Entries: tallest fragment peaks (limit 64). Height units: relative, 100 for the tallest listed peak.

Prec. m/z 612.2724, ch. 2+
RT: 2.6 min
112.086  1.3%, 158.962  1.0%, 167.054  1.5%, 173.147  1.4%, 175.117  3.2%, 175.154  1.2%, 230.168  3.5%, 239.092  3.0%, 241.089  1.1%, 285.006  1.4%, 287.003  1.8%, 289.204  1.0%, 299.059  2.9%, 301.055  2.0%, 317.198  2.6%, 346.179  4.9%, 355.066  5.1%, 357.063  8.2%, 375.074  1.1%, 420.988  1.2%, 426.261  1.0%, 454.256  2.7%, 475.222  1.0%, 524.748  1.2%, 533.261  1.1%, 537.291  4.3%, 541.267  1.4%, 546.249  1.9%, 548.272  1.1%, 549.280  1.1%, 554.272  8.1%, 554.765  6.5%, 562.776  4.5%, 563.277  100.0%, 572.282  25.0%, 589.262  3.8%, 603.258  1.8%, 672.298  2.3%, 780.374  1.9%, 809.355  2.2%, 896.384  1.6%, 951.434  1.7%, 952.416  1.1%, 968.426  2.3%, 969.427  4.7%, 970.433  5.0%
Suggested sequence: (tmt)-SHT(ph)NEGNR
Est. probability: 99%
Mods: a TMT 6/10/11-plex tag on the N-terminus and phosphorylation on T3; Elemental formula: C42[13C]4H76N16[15N]O20P; Cleavages seen: 6 of 7; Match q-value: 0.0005; From protein: Protein NDRG1a isoform X1 (ndrg1a, A0AC58HZ95); Residues: 343-350; Protein's organism: Danio rerio; Order not shown by the fragments: G6-N7
What each peak is:
112.086  1.3% imm R-NH3, 158.962  1.0% ?, 167.054  1.5% ?, 173.147  1.4% ?, 175.117  3.2% y1, 175.154  1.2% ?, 230.168  3.5% intact tag, 239.092  3.0% ?, 241.089  1.1% ?, 285.006  1.4% ?, 287.003  1.8% ?, 289.204  1.0% a1, 299.059  2.9% ?, 301.055  2.0% ?, 317.198  2.6% b1, 346.179  4.9% y3, 355.066  5.1% ?, 357.063  8.2% ?, 375.074  1.1% ?, 420.988  1.2% ?, 426.261  1.0% a2, 454.256  2.7% b2, 475.222  1.0% y4, 524.748  1.2% ?, 533.261  1.1% ?, 537.291  4.3% b3-H3PO4, 541.267  1.4% ?, 546.249  1.9% ?, 548.272  1.1% ?, 549.280  1.1% ?, 554.272  8.1% ?, 554.765  6.5% ?, 562.776  4.5% ?, 563.277  100.0% precursor-H3PO4++, 572.282  25.0% ?, 589.262  3.8% y5, 603.258  1.8% precursor-H2O++, 672.298  2.3% y6-H3PO4, 780.374  1.9% b5-H3PO4, 809.355  2.2% y7-H3PO4, 896.384  1.6% ?, 951.434  1.7% b7-H3PO4, 952.416  1.1% ?, 968.426  2.3% ?, 969.427  4.7% ?, 970.433  5.0% ?

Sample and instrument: The sample analysed here came from Danio rerio. The study asks how loss of the fatty acid elongase elovl6 rewires lipid and glucose metabolism in zebrafish liver. Livers of wild-type and elovl6 knockout fish (three fish pooled per sample, three samples per genotype) were analysed by transcriptomics, TMT proteomics and TMT phosphoproteomics. These runs are high-pH fractions of one TMT-labelled, phosphopeptide-enriched pool holding both genotypes. Protease: trypsin. How were the spectra acquired? On Q Exactive Plus, using HCD.